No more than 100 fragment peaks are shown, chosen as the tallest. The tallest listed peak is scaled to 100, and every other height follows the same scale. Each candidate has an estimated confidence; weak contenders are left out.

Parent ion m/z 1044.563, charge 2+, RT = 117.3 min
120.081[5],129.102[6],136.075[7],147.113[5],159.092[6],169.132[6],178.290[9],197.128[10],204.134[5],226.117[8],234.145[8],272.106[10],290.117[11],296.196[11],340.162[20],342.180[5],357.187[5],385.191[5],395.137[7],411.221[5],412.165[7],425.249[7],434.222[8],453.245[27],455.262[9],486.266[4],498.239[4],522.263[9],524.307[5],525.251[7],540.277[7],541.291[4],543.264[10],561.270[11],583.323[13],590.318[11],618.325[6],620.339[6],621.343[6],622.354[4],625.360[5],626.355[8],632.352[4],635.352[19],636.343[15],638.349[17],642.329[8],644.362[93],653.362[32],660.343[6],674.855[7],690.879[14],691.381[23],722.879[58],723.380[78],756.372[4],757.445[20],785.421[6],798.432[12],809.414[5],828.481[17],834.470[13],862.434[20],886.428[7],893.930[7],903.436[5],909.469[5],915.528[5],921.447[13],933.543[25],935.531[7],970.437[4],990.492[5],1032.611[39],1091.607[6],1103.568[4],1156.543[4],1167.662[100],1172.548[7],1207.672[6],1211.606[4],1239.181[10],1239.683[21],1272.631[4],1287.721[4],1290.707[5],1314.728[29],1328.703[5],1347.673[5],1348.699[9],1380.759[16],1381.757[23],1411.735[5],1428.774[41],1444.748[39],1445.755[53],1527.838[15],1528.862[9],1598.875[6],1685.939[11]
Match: GMTLSAVNFPEIALPLTEGK
Match confidence: 0.90
Chemical formula: C94H154N22O29S
Monoisotopic mass: 2087.0973 Da
Intensity explained: 40%
Bonds covered: 12 of 19
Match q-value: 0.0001
Residues the ladder does not order: G1-T3, L4-S5, P10-I12, P15-L16, T17-E18
Identified fragments:
1167.662	y11
644.362	y6
1445.755	b14 M+1
1428.774	y13
1444.748	b14
1314.728	y12
757.445	y7
828.481	y8
1527.838	y14
921.447	b9
290.117	b3
561.270	b6
543.264	b6-H2O
272.106	b3-H2O
626.355	y6-H2O
642.329	b7-H2O
434.222	y4
1598.875	y15
660.343	b7
129.102	y1-H2O
903.436	b9-H2O
524.307	PEIAL internal
385.191	b4-H2O
1411.735	y13-NH3
204.134	y2
411.221	PEIA internal
147.113	y1
120.081	imm. F
756.372	b8-H2O

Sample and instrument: Protease for the digest: trypsin. The fragmentation method was HCD, and the measurements were made on LTQ Orbitrap.